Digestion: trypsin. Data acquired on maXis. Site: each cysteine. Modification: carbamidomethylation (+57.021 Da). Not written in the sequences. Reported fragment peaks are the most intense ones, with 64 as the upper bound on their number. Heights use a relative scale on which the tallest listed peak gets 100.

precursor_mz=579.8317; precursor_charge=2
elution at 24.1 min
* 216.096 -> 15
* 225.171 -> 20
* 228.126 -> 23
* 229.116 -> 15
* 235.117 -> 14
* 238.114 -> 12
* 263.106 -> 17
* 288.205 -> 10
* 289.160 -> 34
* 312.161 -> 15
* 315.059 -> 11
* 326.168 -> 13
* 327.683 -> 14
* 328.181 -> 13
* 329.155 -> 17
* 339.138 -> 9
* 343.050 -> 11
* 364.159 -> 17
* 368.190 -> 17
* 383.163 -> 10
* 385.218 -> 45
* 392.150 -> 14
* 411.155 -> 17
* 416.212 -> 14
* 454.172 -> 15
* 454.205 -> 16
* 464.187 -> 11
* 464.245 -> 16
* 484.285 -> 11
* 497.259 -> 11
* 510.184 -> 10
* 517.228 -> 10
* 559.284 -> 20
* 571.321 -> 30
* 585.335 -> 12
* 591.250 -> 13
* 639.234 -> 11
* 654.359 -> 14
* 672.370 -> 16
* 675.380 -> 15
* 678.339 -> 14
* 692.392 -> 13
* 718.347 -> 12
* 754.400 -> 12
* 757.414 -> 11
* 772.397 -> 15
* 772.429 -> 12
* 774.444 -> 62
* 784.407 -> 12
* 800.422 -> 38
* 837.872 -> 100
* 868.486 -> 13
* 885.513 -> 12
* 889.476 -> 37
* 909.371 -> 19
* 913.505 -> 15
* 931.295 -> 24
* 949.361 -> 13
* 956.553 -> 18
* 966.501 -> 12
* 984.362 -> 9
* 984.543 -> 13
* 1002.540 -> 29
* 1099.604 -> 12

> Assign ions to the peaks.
[(327.68, "b6-18^2+"), (368.19, "b3-17"), (385.22, "b3"), (416.21, "internal-VTSQ"), (484.29, "b4"), (571.32, "prec-17^2+"), (585.34, "b5"), (654.36, "b6-18"), (672.37, "b6"), (675.38, "y6"), (757.41, "y7-17"), (772.43, "a7"), (774.44, "y7"), (800.42, "b7"), (885.51, "a8"), (889.48, "y8"), (913.51, "b8"), (956.55, "a9"), (984.54, "b9")]

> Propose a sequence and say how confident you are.
RIDVTSQIAR
Probability: 99%

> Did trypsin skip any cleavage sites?
1: after R1.

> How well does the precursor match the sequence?
-2.4 ppm, based on a calculated m/z of 579.8331.

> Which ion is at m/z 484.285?
What appears at m/z 484.285 is b4, namely the first 4 residues (RIDV), charge 1+.

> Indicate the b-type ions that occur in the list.
b3, b4, b5, b6, b7, b8 and b9.